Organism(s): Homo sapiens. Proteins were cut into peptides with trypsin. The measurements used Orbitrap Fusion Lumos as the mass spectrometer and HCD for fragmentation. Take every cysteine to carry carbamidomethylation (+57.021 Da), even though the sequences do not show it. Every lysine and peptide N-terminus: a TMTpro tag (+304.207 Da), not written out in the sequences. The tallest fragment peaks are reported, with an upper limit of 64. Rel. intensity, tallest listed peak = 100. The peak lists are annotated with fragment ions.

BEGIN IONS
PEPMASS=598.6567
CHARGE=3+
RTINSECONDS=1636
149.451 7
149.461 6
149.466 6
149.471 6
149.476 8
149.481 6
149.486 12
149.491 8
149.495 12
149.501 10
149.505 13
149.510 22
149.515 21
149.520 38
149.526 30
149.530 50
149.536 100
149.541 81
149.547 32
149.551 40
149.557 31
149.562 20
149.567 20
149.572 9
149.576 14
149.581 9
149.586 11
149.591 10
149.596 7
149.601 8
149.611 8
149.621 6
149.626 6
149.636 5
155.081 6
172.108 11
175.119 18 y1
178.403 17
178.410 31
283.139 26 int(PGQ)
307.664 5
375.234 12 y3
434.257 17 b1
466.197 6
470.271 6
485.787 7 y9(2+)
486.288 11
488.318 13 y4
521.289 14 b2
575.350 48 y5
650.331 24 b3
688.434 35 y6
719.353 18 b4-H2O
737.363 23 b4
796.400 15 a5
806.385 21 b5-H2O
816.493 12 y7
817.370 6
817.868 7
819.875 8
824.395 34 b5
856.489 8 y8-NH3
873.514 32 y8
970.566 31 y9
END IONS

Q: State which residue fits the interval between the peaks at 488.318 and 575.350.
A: gap=87.032; residue=serine (S); residue mass=87.032

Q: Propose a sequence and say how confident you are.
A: ESESSPGQLSISLR
Estimated confidence: very high, 99%

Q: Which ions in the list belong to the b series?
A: b1, b2, b3, b4 and b5.

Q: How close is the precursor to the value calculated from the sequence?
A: theoretical_mz=598.6570; error=-0.5 ppm.

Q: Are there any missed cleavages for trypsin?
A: Missed cleavages: none.

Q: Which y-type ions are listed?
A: y1, y3, y4, y5, y6, y7, y8 and y9.